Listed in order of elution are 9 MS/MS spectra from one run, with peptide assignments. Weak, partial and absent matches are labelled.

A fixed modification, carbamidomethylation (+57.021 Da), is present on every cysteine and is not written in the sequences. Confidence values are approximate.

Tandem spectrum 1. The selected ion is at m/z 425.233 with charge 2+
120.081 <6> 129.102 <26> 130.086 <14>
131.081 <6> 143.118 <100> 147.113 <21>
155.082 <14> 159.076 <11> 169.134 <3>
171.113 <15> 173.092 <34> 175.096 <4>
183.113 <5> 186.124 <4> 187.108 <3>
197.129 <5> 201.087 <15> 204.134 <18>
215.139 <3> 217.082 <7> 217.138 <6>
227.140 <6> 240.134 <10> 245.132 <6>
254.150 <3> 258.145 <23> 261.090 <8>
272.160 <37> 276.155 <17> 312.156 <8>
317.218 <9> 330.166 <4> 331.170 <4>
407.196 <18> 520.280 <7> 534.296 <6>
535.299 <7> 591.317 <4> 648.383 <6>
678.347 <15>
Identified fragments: 129.102 y1-H2O; 130.086 y1-NH3; 131.081 internal-SA-CO; 143.118 a2; 147.113 y1; 159.076 internal-SA; 171.113 b2; 187.108 internal-VS; 217.138 internal-LM-CO; 240.134 b3-H2O; 245.132 internal-LM; 254.150 internal-SAL-H2O; 258.145 b3; 261.090 internal-ME; 272.160 internal-SAL; 276.155 y2; 407.196 y3; 520.280 y4; 591.317 y5; 678.347 y6
Suggested sequence: AVSALMEK via the M+1 peak
Confidence: high
Formula: C36H65N9O12S
Theoretical neutral mass: 847.4473 Da
Cleavages seen: 6 of 7
Precursor neutral mass: 848.451 Da (M+1 peak)

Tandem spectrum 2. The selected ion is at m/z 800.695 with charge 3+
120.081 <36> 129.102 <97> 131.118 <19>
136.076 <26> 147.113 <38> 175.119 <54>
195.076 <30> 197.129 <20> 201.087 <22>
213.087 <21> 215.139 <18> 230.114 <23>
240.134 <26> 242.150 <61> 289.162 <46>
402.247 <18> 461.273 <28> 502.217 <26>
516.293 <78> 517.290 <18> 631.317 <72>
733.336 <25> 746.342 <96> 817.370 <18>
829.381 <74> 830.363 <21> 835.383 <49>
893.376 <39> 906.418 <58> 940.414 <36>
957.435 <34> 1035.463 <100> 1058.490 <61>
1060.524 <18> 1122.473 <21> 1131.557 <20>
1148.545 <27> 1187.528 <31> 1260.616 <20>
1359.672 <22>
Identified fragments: 120.081 imm(F); 175.119 y1; 201.087 internal-AE; 230.114 internal-TQ; 240.134 b2-H2O; 289.162 y2; 402.247 y3; 502.217 y8-H2O^2; 516.293 y4; 631.317 y5; 746.342 y6; 817.370 b7-H2O; 829.381 y7-CH4SO; 835.383 b7; 893.376 y7; 906.418 b8; 957.435 y8-CH4SO; 1035.463 b9; 1058.490 y9-CH4SO; 1122.473 y9; 1148.545 b10; 1187.528 y10-CH4SO
Suggested sequence: KEFEETAAEIETQM[+15.9949]DDNLNR via the M+1 peak
Confidence: high
Formula: C98H155N27O41S
Theoretical neutral mass: 2398.0594 Da
Cleavages seen: 12 of 19
Precursor neutral mass: 2399.063 Da (M+1 peak)

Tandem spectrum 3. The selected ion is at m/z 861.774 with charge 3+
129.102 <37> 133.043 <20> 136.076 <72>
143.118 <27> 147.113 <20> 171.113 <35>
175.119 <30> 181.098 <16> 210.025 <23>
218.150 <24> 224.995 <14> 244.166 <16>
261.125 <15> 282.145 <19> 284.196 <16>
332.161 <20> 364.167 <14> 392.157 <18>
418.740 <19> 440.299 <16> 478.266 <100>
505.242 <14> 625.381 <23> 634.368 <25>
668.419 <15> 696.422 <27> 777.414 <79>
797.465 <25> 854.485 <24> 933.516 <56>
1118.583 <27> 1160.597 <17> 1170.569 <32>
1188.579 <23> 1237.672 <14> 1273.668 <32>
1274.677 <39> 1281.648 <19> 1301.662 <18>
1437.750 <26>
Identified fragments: 133.043 imm(C(cam)); 136.076 imm(Y); 143.118 a2; 171.113 b2; 175.119 y1; 284.196 b3; 332.161 internal-PYA; 392.157 internal-YGGN; 634.368 y5; 933.516 y8; 1274.677 y12; 1437.750 y13
Suggested sequence: AVIANATGCSSIYGGNLPTTPYAKR via the M+1 peak
Confidence: fairly high
Formula: C112H180N32O36S
Theoretical neutral mass: 2581.2959 Da
Cleavages seen: 7 of 24
Precursor neutral mass: 2582.300 Da (M+1 peak)

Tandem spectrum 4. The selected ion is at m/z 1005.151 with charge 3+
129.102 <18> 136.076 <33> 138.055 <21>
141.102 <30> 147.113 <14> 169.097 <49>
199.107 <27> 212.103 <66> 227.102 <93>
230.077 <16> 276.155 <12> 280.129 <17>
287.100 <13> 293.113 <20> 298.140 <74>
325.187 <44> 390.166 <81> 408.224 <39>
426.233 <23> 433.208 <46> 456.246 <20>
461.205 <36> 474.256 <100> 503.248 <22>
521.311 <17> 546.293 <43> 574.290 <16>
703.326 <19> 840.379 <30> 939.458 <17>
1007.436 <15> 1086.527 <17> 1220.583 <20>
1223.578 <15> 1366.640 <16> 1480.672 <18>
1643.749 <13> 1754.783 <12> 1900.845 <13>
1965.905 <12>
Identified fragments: 129.102 y1-H2O; 136.076 imm(Y); 141.102 a2; 147.113 y1; 169.097 b2; 199.107 internal-PT; 212.103 internal-PN; 227.102 internal-PE; 230.077 internal-ND; 276.155 y2; 280.129 b3-H2O; 293.113 internal-EY; 298.140 b3; 325.187 internal-LPN; 390.166 internal-PEY; 426.233 internal-PNLT; 433.208 a4; 456.246 y4-H2O; 461.205 b4; 474.256 y4; 503.248 internal-PEYL; 546.293 a5; 574.290 b5; 703.326 y6; 840.379 y7; 939.458 y8; 1086.527 y9; 1223.578 y10; 1480.672 y13; 1643.749 y14; 1754.783 y15-NH3; 1900.845 y16
Suggested sequence: APEYLPNLTIEQYGEAHFVHNDPTEK via the M+1 peak
Confidence: fairly high
Competing matches: APEYLPN[+0.9840]LTIEQYGEAHFVHNDPTEK (very low)
Formula: C136H198N34O44
Theoretical neutral mass: 3011.4301 Da
Cleavages seen: 15 of 25
Precursor neutral mass: 3012.431 Da (M+1 peak)

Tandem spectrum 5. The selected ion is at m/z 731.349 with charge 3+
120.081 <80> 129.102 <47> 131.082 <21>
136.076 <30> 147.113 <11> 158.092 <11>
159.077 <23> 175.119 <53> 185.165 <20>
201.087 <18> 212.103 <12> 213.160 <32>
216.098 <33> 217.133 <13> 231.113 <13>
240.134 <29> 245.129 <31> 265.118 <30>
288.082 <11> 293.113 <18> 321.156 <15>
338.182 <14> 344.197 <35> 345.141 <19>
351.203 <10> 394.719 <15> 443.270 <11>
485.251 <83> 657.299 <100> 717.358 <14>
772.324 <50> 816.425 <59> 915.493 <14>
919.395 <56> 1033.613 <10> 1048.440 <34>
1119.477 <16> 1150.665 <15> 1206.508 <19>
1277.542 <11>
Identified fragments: 120.081 imm(F); 131.082 internal-AS-CO; 136.076 imm(Y); 158.092 y1-NH3; 159.077 internal-AS; 175.119 y1; 201.087 internal-AE; 216.098 b2; 217.133 internal-PF-CO; 245.129 internal-PF; 288.082 internal-N[+0.9840]GD; 321.156 y2-NH3; 338.182 y2; 344.197 internal-PFV; 345.141 b3; 485.251 y3; 657.299 y5; 717.358 b6; 772.324 y6; 816.425 b7; 915.493 b8; 919.395 y7; 1048.440 y8; 1119.477 y9; 1206.508 y10; 1277.542 y11
Suggested sequence: TNEKPFVVASAEFN[+0.9840]GDFYR
Confidence: high
Formula: C100H142N24O32
Theoretical neutral mass: 2191.0222 Da
Cleavages seen: 14 of 18
Precursor neutral mass: 2191.025 Da

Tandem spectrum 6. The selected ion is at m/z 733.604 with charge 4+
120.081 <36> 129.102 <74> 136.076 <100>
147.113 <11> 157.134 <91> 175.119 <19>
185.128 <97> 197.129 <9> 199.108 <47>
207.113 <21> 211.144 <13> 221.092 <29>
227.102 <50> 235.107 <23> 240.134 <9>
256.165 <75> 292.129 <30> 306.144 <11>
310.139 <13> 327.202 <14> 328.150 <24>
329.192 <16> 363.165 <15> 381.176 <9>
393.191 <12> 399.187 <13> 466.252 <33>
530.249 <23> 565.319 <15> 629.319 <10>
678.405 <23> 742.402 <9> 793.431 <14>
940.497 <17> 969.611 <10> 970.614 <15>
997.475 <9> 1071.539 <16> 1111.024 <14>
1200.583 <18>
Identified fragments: 120.081 imm(F); 136.076 imm(Y); 157.134 a2; 175.119 y1; 185.128 b2; 197.129 internal-VP; 199.108 internal-PE-CO; 207.113 internal-AY-CO; 221.092 internal-YG; 227.102 internal-PE; 235.107 internal-AY; 256.165 b3; 292.129 internal-AYG; 306.144 internal-AAY; 310.139 internal-PET-H2O; 327.202 b4; 328.150 internal-PET; 329.192 y3-CH4SO; 363.165 internal-AAYG; 393.191 y3; 399.187 internal-PETA; 466.252 y4-CH4SO; 530.249 y4; 565.319 y5-CH4SO; 629.319 y5; 678.405 y6-CH4SO; 742.402 y6; 793.431 y7-CH4SO; 940.497 y8-CH4SO; 1071.539 y9-CH4SO; 1200.583 b22^2
Suggested sequence: ALAAYGVPETAYSNEKEMFDLVHAM[+15.9949]R via the M+2 peak
Confidence: fairly high
Formula: C129H197N33O41S2
Theoretical neutral mass: 2928.3786 Da
Cleavages seen: 8 of 25
Precursor neutral mass: 2930.387 Da (M+2 peak)

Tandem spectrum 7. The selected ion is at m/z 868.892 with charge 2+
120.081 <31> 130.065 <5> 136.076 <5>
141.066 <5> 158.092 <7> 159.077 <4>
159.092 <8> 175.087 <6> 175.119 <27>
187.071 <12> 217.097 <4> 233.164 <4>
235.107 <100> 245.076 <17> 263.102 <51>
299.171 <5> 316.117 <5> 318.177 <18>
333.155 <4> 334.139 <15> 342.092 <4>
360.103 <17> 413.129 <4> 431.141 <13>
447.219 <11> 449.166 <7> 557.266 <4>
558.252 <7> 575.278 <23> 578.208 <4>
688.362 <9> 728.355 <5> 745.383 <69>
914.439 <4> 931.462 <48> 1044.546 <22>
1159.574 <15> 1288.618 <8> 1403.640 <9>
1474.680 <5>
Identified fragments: 120.081 imm(F); 158.092 y1-NH3; 159.077 internal-AD-CO; 159.092 imm(W); 175.119 y1; 187.071 internal-AD; 235.107 a2; 245.076 internal-DE; 263.102 b2; 299.171 internal-GIQ; 318.177 y2; 334.139 b3; 342.092 internal-DED-H2O; 360.103 internal-DED; 431.141 internal-ADED; 447.219 y3; 449.166 b4; 557.266 y4-H2O; 558.252 y4-NH3; 575.278 y4; 578.208 b5; 688.362 y5; 728.355 y6-NH3; 745.383 y6; 914.439 y7-NH3; 931.462 y7; 1044.546 y8; 1159.574 y9; 1288.618 y10; 1403.640 y11; 1474.680 y12
Suggested sequence: DFADEDLWGIQEE[+14.0157]R
Confidence: fairly high
Formula: C76H109N19O28
Theoretical neutral mass: 1735.7689 Da
Cleavages seen: 12 of 13
Precursor neutral mass: 1735.769 Da

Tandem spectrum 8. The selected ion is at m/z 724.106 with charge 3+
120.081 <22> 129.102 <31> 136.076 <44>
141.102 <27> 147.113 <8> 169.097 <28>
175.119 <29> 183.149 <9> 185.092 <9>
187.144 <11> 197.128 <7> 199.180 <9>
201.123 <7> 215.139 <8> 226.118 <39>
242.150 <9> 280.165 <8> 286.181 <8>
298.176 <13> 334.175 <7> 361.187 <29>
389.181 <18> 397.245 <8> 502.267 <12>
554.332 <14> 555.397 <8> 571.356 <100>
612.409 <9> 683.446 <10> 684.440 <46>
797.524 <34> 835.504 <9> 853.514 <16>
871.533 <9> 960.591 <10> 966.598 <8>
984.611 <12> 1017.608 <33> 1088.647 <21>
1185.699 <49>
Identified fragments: 136.076 imm(Y); 141.102 internal-PA-CO; 169.097 internal-PA; 175.119 y1; 185.092 internal-PS; 187.144 internal-IT-CO; 197.128 internal-IT-H2O; 201.123 internal-SI; 215.139 internal-IT; 226.118 internal-PAG; 242.150 internal-IGA; 280.165 internal-LPS-H2O; 286.181 y5^2; 298.176 internal-LPS; 334.175 internal-GYL; 389.181 internal-PAGY; 397.245 internal-PSIV; 502.267 internal-PAGYL; 554.332 y5-NH3; 571.356 y5; 612.409 b6; 683.446 b7; 684.440 y6; 797.524 y7; 853.514 b9-H2O; 871.533 b9; 960.591 y8; 966.598 b10-H2O; 984.611 b10; 1017.608 y9; 1088.647 y10; 1185.699 y11
Suggested sequence: KVITIGASTIPAGYLLPSIVR via the M+1 peak
Confidence: high
Formula: C101H173N25O27
Theoretical neutral mass: 2168.2933 Da
Cleavages seen: 11 of 20
Precursor neutral mass: 2169.296 Da (M+1 peak)

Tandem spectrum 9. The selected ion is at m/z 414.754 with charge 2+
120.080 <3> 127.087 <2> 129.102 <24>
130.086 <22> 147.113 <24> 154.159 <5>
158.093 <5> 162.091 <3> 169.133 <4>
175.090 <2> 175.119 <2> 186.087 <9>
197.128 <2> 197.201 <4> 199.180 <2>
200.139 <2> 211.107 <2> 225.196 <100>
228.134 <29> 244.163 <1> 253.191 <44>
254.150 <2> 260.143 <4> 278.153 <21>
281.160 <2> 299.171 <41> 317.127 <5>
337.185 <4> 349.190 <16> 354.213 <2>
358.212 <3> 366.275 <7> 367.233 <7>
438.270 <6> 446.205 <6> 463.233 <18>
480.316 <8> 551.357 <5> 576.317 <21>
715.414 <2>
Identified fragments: no ion series assigned
Suggested sequence: no reliable match
Precursor neutral mass: 827.493 Da

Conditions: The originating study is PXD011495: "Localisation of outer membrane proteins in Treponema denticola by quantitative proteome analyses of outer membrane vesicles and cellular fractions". Origin (species): Treponema denticola ATCC 35405. Label-free proteomics of Treponema denticola outer membrane vesicles and cellular fractions to localise outer membrane proteins and lipoproteins. Whole cell samples are compared with other fractions across replicates. The protein sample was treated with trypsin for digestion. Source instrument: Q Exactive.